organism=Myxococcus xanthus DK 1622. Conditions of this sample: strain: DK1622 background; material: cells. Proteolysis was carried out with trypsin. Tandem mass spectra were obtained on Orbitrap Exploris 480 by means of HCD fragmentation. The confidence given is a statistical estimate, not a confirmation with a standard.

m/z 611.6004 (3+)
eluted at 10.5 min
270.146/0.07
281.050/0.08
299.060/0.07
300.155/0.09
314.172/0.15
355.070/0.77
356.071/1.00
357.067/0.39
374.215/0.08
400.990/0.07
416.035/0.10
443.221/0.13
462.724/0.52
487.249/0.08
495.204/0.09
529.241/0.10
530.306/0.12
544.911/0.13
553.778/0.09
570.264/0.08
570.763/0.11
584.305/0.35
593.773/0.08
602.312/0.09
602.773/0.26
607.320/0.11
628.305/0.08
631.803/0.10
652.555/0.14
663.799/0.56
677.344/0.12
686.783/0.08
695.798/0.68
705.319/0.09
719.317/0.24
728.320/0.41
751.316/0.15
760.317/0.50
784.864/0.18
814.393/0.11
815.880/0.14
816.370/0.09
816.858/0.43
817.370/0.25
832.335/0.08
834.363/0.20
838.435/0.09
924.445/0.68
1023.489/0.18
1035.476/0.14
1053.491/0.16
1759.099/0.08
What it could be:
1. AELEGEM(ox)GDAHM(ox)GVQAR, probability 0.80
2. AEIEGEM(ox)GDAHM(ox)GVQAR, probability 0.15
The I/L forms fit the peaks equally well.
Fragment assignments, taking the likeliest candidate: y13++ = 695.798 | y13-CH4SO++ = 663.799 | y14++ = 760.317 | y15++ = 816.858 | y14-CH4SO++ = 728.320 | y11++ = 602.773 | y15-CH4SO++ = 784.864 | b3 = 314.172 | y14-H2O++ = 751.316 | y15+++ = 544.911 | b4 = 443.221 | y6 = 677.344 | y5 = 530.306 | y7 = 814.393 | y11-CH4SO++ = 570.763 | y10++ = 529.241 | y13-H2O++ = 686.783 | y3 = 374.215
Probable second peptide in the scan: AVEPNEPGPGEK/2 at m/z 612.30, with b3 = 300.155 | y5 = 487.249 | y6 = 584.305 | y9 = 924.445 | y10 = 1053.491